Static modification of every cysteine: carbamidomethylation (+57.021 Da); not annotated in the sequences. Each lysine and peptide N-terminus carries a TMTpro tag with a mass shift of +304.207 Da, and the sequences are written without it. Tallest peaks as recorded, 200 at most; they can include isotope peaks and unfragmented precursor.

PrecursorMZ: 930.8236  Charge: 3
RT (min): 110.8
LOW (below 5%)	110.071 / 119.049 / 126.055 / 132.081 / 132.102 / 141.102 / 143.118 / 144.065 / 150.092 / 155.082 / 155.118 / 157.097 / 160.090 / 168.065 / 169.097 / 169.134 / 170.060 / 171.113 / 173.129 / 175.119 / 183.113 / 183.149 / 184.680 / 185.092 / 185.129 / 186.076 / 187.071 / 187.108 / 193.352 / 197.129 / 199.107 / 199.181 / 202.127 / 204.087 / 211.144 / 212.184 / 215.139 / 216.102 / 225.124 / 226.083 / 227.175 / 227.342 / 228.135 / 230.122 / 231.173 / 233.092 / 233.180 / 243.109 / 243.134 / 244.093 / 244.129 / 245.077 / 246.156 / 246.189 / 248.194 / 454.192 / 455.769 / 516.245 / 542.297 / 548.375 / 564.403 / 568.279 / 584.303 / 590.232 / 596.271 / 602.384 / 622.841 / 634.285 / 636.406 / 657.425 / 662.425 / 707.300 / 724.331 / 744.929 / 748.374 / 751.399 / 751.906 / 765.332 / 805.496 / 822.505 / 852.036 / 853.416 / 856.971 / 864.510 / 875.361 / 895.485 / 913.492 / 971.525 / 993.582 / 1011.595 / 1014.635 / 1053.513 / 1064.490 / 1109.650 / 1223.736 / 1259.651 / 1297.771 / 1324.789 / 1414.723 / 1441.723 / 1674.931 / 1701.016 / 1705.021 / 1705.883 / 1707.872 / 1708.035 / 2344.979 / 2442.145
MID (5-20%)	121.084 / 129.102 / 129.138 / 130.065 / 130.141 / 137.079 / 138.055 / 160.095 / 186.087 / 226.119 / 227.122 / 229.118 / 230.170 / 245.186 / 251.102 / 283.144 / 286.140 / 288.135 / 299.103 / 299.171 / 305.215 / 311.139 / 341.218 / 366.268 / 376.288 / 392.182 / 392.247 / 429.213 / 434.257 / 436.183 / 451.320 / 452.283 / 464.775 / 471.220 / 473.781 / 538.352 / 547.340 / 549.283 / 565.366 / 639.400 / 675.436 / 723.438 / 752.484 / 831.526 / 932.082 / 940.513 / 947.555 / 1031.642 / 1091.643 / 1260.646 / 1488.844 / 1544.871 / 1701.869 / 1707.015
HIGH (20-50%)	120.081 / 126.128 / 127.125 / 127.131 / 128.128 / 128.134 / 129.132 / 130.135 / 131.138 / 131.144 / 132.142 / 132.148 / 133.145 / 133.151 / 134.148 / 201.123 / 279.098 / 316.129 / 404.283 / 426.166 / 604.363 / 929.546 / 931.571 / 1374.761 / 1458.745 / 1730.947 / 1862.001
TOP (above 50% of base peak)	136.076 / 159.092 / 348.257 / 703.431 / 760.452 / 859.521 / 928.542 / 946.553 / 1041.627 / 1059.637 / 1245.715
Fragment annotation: 245.186 = y2, 434.257 = b1, 547.340 = b2, 604.363 = b3, 703.431 = b4, 760.452 = b5, 859.521 = b6, 946.553 = b7, 1059.637 = b8, 1245.715 = b9, 1374.761 = b10, 1544.871 = b12, 227.175 = y2-H2O, 928.542 = b7-H2O, 1041.627 = b8-H2O, 675.436 = a4, 831.526 = a6, 1031.642 = a8, 129.102 = int GV-CO, 143.118 = int LG-CO, 157.097 = int GV, 169.097 = int VS-H2O, 171.113 = int LG, 173.129 = int SI-CO, 183.113 = int SI-H2O, 186.087 = int GQ, 187.108 = int VS, 201.123 = int SI, 215.139 = int EL-CO, 225.124 = int EL-H2O, 226.119 = int GVS-H2O, 229.118 = int LD, 243.109 = int GQG, 243.134 = int EL, 244.129 = int GVS, 251.102 = int DY-CO, 279.098 = int DY, 283.144 = int YF-CO, 286.140 = int GLD, 288.135 = int WE-CO, 299.171 = int LGQ, 311.139 = int YF, 316.129 = int WE, 392.182 = int LDY, 426.166 = int DYF, 429.213 = int IWE, 516.245 = int SIWE, 542.297 = int IWEL, 120.081 = Imm-F, 136.076 = Imm-Y, 159.092 = Imm-W, 305.215 = tag ion, 126.128 = reporter, 127.125 = reporter, 127.131 = reporter, 128.128 = reporter, 128.134 = reporter, 129.132 = reporter, 129.138 = reporter, 130.135 = reporter, 130.141 = reporter, 131.138 = reporter, 131.144 = reporter, 132.142 = reporter, 132.148 = reporter, 133.145 = reporter, 133.151 = reporter, 134.148 = reporter, 121.084 = Imm-F isotope, 137.079 = Imm-Y isotope, 160.095 = Imm-W isotope, 202.127 = int SI isotope, 227.122 = int GVS-H2O isotope, 230.122 = int LD isotope, 246.189 = y2 isotope, 929.546 = b7-H2O isotope, 947.555 = b7 isotope
Shortlist:
#1 ELGVGVSIWELGQGLDYFYDLL | 0.99
Formula: C126[13C]7H197N25[15N]2O38; Mass error: +0.0 ppm; Explained intensity: 72%; Source protein: Chitinase domain-containing protein 1 (Chid1, A0JPQ9); Protein positions: 372-393; Protein's organism: Rattus norvegicus; Order not shown by the fragments: L11-G12, Q13-D20

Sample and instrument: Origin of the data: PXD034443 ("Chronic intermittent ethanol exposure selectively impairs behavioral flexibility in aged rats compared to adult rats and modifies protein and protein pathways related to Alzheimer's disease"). The sample was taken from Rattus norvegicus. The sample: material: hippocampus; time: young adult (8 weeks old at start); tmt mix: ethanol gavage and water gavage rats; fraction: 6. The proteins underwent trypsin digestion. Instrument: Q Exactive HF.